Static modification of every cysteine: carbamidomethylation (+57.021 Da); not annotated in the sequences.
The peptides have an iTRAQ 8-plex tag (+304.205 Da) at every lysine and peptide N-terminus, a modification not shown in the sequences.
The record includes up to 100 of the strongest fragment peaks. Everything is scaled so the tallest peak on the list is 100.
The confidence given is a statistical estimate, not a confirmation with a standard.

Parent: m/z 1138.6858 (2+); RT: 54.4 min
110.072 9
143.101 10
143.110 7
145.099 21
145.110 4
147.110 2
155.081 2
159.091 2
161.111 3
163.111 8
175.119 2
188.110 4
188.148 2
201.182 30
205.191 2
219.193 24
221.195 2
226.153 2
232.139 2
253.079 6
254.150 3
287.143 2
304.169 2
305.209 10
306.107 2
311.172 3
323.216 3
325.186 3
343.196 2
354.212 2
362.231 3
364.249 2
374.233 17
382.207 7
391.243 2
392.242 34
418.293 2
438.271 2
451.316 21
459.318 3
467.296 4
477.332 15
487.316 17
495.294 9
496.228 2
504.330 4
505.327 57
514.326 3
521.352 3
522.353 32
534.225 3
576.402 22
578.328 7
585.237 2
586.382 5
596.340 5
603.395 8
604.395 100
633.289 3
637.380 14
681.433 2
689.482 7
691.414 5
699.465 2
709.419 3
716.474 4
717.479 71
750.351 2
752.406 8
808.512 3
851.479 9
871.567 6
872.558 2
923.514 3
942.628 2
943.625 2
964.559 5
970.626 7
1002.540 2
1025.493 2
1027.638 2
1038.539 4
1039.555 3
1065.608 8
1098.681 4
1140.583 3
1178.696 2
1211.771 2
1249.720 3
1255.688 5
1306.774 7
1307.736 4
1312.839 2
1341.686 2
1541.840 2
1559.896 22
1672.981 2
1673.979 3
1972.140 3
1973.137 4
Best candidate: SLVLPGVGAITIVDDAK
Chance of being right: 0.99
Theoretical neutral mass: 2275.3613 Da
Error: -1.8 ppm
From protein: NEDD8-activating enzyme E1 regulatory subunit (C7M84_004912, A0A423TJ75)
Protein positions: 53-69
Order not fixed by the main ion series: P5-G6
Marked peaks:
451.316  y(1)
522.353  y(2)
637.380  y(3)
752.406  y(4)
851.479  y(5)
964.559  y(6)
1065.608  y(7)
1178.696  y(8)
1249.720  y(9)
1559.896  y(13)
1672.981  y(14)
392.242  b(1)
505.327  b(2)
604.395  b(3)
717.479  b(4)
871.567  b(6)
970.626  b(7)
1027.638  b(8)
1098.681  b(9)
1211.771  b(10)
487.316  b(2)-18
586.382  b(3)-18
699.465  b(4)-18
364.249  a(1)
477.332  a(2)
576.402  a(3)
689.482  a(4)
942.628  a(7)
155.081  int(PG)
254.150  int(PGV)
311.172  int(PGVG)
343.196  int(GAIT)
382.207  int(PGVGA)
495.294  int(PGVGAI)
943.625  a(7) 13C
1673.979  y(14) 13C

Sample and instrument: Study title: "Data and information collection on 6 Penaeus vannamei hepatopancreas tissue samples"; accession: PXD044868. The sample was prepared from Penaeus vannamei. Conditions of this sample: material: hepatopancreas; treatment: white spot syndrome virus infection; time: 12 h post infection. Peptides were generated by digestion with trypsin. Instrument | Q Exactive HF.